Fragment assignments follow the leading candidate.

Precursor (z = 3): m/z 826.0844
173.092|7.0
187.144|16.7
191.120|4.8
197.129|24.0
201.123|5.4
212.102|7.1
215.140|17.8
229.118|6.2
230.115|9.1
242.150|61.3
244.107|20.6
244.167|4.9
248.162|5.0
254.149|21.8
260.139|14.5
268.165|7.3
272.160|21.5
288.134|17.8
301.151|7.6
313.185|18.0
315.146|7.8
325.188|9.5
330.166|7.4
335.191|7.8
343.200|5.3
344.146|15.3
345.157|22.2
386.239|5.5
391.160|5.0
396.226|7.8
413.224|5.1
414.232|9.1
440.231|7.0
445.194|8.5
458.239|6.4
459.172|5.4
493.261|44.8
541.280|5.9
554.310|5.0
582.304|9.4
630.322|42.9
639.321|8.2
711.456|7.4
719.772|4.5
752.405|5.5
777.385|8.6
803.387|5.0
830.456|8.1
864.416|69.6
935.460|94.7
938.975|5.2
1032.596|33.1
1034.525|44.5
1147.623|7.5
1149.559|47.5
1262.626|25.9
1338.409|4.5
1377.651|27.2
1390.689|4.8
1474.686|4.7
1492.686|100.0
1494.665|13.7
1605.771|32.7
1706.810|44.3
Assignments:
248.162 → y2
335.191 → y3
493.261 → y5
630.322 → y6
777.385 → y7
864.416 → y8
935.460 → y9
1034.525 → y10
1149.559 → y11
1262.626 → y12
1377.651 → y13
1492.686 → y14
1605.771 → y15
803.387 → y15²⁺
1706.810 → y16
938.975 → y18²⁺
242.150 → b3
313.185 → b4
414.232 → b5
1474.686 → y14-H2O
396.226 → b5-H2O
582.304 → b6-H2O
639.321 → b7-H2O
752.405 → b8-H2O
386.239 → a5
173.092 → internal AT
187.144 → internal LT-CO
197.129 → internal LT-H2O
201.123 → internal ID-CO
215.140 → internal LT
229.118 → internal ID
244.107 → internal WG
254.149 → internal GLT-H2O
260.139 → internal TW-CO
272.160 → internal GLT
288.134 → internal TW
330.166 → internal TID
344.146 → internal IDD
345.157 → internal TWG
445.194 → internal TIDD
458.239 → internal TWGL
459.172 → internal DDLD
Top candidate: GALATWGLTIDDLDVASFHGTSTK, 99%
Chemical formula: C110H170N28O37; Share of listed intensity explained: 85%; Bond coverage: 18 of 23; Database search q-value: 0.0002; Observed mass: 2475.231 Da

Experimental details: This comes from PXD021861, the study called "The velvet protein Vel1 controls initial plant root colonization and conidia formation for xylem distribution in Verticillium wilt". Species of origin: Verticillium dahliae JR2. Recorded for this sample: strain: JR2; material: mycelium; medium: potato dextrose medium; time: 72 h growth; extract: GFP-Trap affinity pull-down. The peptides come from proteins digested with trypsin. Measured on Q Exactive HF. Charge deconvolution was applied to those fragments whose charge was readable.